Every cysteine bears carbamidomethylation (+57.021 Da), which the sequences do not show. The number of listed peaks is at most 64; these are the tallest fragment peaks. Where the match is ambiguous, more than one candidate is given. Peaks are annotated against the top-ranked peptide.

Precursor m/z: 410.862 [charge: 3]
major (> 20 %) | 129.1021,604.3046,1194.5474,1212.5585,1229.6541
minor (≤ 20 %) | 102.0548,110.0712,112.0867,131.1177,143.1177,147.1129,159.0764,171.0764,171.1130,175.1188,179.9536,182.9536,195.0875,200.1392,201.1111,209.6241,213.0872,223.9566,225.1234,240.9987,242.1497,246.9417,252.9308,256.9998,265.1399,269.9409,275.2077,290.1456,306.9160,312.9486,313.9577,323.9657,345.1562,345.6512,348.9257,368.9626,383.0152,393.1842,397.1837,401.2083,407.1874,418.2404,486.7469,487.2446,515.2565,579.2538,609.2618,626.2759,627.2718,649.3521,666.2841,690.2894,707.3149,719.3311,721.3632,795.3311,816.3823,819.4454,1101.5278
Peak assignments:
604.3046,y5
609.2618,b5-H2O
418.2404,y3
175.1188,y1
1101.5278,y9
102.0548,a1
627.2718,b5
290.1456,y2
666.2841,b6-H2O
397.1837,b3-H2O
816.3823,y7
201.1111,y3-NH3^2+
209.6241,y3^2+
487.2446,y8^2+ isotope
265.1399,y4-H2O^2+
486.7469,y8^2+
112.0867,imm(R-NH3)
795.3311,b7-H2O
719.3311,y6
Likeliest peptide: EERPDGEKDR
How sure: 0.99
Runners-up: -
PTMs: none; Share of listed intensity explained: 32%; Order not fixed by the main ion series: G6-E7

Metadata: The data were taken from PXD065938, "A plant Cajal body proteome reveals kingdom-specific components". The specimen is from Nicotiana benthamiana. Sample conditions: material: leaf nuclear fractions and isolated Cajal bodies; extract: fluorescence-activated sorted nuclei and particles, crosslink reversed; method: label-free, Orbitrap Exploris 480, top20 HCD; pooled peak list. Proteins were proteolysed with trypsin. Fragments with a clear isotope pattern were recalculated as singly charged ions.